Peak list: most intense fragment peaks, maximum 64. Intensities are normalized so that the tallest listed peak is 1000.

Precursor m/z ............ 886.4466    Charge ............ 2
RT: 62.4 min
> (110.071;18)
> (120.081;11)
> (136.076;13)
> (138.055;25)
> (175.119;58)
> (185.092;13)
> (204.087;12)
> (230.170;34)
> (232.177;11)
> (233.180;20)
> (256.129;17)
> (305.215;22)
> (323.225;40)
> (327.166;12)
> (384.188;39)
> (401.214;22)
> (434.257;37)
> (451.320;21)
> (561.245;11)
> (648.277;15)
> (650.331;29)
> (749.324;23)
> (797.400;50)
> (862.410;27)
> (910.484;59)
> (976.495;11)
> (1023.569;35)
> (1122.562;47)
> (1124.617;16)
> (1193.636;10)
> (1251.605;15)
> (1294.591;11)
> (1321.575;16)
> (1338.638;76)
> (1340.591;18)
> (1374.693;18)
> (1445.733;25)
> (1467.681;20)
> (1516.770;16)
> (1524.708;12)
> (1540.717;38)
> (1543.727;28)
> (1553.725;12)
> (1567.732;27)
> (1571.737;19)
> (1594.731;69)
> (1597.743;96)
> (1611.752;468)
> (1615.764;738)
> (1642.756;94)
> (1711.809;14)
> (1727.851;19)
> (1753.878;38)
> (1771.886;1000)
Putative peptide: [+304.2071]-ESEFLLTSC[+57.0215]PER (confidence 0.99)
Modified residues: a TMTpro tag on the N-terminus and carbamidomethylation on C9
Elemental formula: C70[13C]7H123N17[15N]2O26S
Share of listed intensity explained: 44%
Cleavages seen: 10 of 11
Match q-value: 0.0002
Source protein: IgG receptor FcRn large subunit p51 (Fcgrt, P13599)
Protein positions: 175-186
Organism: Rattus norvegicus
Neutral mass: 1770.879 Da
Order not fixed by the main ion series: P10-E11
Assigned peaks:
immonium F	120.081
y1	175.119
intact tag	305.215
y3-NH3	384.188
y3	401.214
b1	434.257
y4	561.245
y5	648.277
b3	650.331
y6	749.324
b4	797.400
y7	862.410
b5	910.484
b6	1023.569
y9	1122.562
b7	1124.617
b8-H2O	1193.636
y10	1251.605
y11	1338.638
prec	1771.886

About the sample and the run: The sample was taken from Rattus norvegicus. The sample: material: hippocampus; time: aged (70 weeks old at start); tmt mix: ethanol gavage and water gavage rats; fraction: 16. The enzyme used for digestion was trypsin. The instrument in this experiment was Q Exactive HF.